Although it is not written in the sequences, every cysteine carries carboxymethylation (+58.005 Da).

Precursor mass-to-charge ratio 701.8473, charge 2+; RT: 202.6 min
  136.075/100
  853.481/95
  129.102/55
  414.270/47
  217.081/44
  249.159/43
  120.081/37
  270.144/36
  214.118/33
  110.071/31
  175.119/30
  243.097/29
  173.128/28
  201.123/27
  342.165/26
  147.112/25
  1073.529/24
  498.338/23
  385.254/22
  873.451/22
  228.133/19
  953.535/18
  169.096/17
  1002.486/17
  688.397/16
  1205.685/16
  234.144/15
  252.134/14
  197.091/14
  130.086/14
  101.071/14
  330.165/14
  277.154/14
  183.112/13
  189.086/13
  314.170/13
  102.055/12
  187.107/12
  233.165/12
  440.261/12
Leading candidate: SEIAEMEDIPLR
ID confidence: 0.99
Chemical formula: C59H99N15O22S
Precursor mass error: -0.7 ppm
Matched intensity: 21%
Cleavages seen: 7 of 11
Measured neutral mass: 1401.680 Da
Cleavage: one end was not made by the enzyme
Order not shown by the fragments: S1-E2, M6-D8, P10-L11
Ion assignments:
ion	m/z
b2	217.081
y1	175.119
y9	1073.529
y4	498.338
y3	385.254
y7	873.451
y8	1002.486
b3	330.165
a2	189.086
immonium E	102.055

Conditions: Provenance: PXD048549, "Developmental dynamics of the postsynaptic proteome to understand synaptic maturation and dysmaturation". The study's record names Callithrix jacchus and Mus musculus. The sample: health: normal; time: adult; extract: postsynaptic density fraction. Protease used: trypsin. Instrument = Q Exactive HF-X; fragmentation = HCD.